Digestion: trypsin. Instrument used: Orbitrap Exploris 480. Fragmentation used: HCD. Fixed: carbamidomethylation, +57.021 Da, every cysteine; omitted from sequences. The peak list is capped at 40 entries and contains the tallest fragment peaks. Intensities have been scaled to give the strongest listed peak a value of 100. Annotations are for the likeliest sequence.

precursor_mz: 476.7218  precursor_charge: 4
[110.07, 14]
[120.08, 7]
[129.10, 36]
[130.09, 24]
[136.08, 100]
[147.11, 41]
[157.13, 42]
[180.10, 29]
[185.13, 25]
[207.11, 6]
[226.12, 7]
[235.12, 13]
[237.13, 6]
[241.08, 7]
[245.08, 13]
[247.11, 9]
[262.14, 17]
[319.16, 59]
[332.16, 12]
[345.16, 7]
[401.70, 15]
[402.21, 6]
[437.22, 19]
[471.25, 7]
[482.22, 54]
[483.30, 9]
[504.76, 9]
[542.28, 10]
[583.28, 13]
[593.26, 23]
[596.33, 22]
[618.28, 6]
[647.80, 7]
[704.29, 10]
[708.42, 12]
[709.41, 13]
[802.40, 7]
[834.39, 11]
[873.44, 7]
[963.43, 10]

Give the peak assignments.
- y1 +K, 147.11
- y2 +D, 262.14
- y3 +G, 319.16
- y4 +Y, 482.22
- b2 +AL, 185.13
- b3 +M[Oxidation], 332.16
- b7, 802.40
- b7++, 401.70
- b8 +A, 873.44
- b8++, 437.22
- b10++ +YE, 583.28
- b11++ +E, 647.80
- y1-H2O, 129.10
- y1-NH3, 130.09
- y5-NH3, 593.26
- a2, 157.13
- internal PH, 235.12
- internal HV, 237.13
- internal PHVH, 471.25
- internal PHVHA, 542.28
- immonium H, 110.07
- immonium Y, 136.08

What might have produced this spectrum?
ALM[Oxidation]PHVHAYEEQYGDK, 99%

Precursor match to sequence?
Calculated m/z 476.7215 implies an error of +0.5 ppm.

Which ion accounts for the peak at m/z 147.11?
The m/z 147.11 peak is y1, meaning the last residue (K), charge 1+.

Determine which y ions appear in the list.
y1, y2, y3 and y4.